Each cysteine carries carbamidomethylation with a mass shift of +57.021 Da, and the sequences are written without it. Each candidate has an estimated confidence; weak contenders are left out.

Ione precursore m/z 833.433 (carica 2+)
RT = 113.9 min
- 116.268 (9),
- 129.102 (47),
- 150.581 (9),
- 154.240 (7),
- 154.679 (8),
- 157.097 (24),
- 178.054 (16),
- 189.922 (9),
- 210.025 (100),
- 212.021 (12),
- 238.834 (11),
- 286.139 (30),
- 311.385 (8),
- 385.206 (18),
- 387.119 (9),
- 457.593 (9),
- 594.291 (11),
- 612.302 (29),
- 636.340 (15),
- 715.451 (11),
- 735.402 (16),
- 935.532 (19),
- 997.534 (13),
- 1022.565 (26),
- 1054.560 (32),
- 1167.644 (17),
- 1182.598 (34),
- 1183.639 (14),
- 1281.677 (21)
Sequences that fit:
#1 GVEVVCSGYGTVLAVR [0.90]
Molecular formula: C72H120N20O23S
Matched intensity: 39%
Bond coverage: 7 of 15
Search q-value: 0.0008
Observed mass: 1664.851 Da
Order not shown by the fragments: G1-V2, G8-Y9, G10-R16
Explained peaks:
- y7, 715.45
- y9, 935.53
- y10, 1022.57
- y11, 1182.60
- y12, 1281.68
- b2, 157.10
- b3, 286.14
- b4, 385.21
- a2, 129.10

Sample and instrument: Organisms in this study: Leishmania tarentolae and Trypanosoma cruzi cruzi. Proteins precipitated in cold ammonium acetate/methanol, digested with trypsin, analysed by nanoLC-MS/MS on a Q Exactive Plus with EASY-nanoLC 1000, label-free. Digestion was done with trypsin.